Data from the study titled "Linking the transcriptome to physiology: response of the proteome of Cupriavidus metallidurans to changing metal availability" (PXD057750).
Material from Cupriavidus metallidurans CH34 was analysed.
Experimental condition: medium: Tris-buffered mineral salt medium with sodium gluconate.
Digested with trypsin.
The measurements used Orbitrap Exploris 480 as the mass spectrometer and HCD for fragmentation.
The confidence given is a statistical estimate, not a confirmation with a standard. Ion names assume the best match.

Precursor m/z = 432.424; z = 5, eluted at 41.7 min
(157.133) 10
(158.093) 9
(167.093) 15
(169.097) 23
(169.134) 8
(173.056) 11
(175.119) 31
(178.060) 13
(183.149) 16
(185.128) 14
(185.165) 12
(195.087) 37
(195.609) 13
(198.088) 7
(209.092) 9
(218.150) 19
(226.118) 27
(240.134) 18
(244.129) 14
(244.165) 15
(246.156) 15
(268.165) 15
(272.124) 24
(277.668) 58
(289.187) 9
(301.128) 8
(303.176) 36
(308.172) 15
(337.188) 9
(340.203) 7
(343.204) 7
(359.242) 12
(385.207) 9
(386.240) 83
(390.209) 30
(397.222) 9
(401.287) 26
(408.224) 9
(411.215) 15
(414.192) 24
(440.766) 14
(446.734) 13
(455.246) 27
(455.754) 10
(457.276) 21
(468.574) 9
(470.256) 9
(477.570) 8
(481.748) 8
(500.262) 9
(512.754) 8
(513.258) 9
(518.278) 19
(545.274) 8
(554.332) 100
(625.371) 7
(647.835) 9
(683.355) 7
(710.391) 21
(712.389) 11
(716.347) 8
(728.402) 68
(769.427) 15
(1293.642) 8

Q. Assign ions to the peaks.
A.
175.119  y1
246.156  y2
303.176  y3
390.209  y4
195.609  y4 2+
518.278  y6
728.402  y8
308.172  y10 3+
244.129  b2
343.204  b3
411.215  b8 2+
446.734  b9 2+
1293.642  b13
477.570  b14 3+
158.093  y1-NH3
500.262  y6-H2O
710.391  y8-H2O
226.118  b2-H2O
268.165  internal-PIG

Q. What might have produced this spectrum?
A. DKVNIHGGAC(+57.02)ALGHPIGASGAR [0.99]

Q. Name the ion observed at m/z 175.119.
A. That's y1 at m/z 175.119, in other words the last residue (R), charge 1+.

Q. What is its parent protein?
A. Acetyl-CoA acetyltransferase (atoB, Q1LS84), residues 337 to 358.

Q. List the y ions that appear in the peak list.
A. y1, y2, y3, y4, y6, y8 and y10.

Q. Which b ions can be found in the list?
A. b2, b3, b8, b9, b13 and b14.